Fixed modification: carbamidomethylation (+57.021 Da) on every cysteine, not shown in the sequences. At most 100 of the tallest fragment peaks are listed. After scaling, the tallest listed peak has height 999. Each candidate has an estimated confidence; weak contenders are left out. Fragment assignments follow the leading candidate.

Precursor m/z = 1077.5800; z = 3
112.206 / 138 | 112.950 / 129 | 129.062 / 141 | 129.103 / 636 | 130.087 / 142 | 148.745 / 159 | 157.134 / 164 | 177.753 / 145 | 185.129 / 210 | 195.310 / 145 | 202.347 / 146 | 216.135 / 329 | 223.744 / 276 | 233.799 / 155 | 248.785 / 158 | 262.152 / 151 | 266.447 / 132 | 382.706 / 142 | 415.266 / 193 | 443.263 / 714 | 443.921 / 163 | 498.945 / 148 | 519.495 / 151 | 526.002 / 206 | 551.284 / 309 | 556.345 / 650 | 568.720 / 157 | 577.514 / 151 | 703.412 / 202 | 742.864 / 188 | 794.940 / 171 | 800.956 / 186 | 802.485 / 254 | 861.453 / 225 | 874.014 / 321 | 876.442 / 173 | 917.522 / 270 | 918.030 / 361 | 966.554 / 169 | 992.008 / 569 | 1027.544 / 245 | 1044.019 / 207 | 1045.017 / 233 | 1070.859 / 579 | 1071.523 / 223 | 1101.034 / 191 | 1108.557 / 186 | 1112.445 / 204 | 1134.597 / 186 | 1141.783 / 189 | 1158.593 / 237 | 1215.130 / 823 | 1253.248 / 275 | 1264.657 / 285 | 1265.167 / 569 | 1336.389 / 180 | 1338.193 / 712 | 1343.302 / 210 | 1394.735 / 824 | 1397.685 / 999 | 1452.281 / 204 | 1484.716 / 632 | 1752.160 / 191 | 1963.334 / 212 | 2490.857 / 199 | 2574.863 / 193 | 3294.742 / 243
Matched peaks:
129.103 → y1-H2O
130.087 → y1-NH3
216.135 → b2
415.266 → a4
443.263 → b4
551.284 → y5
556.345 → b5
703.412 → b6
742.864 → y14^2
800.956 → b14-H2O^2
802.485 → b7
874.014 → b15^2
917.522 → b16^2
918.030 → b16^2 iso1
1027.544 → y9
1044.019 → y19^2
1158.593 → y21^2
1215.130 → y22^2
1264.657 → y23^2
1265.167 → y23^2 iso1
1338.193 → y24^2
1394.735 → y25^2
1397.685 → y13
1484.716 → y14
ID: SKNILFVITKPDVYKSPASDTYIVFGEAK
P(correct): 90%
Modified residues: none
Error: -2.9 ppm
Protein's organism: Homo sapiens

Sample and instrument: Organism(s): Homo sapiens. Experimental condition: strain: K562; material: cytoplasmic fraction; extract: total protein; method: nanoLC-MS/MS Q Exactive Plus, data-dependent; fraction: unfractionated. Proteins were proteolysed with trypsin. Precursor fragmentation: HCD.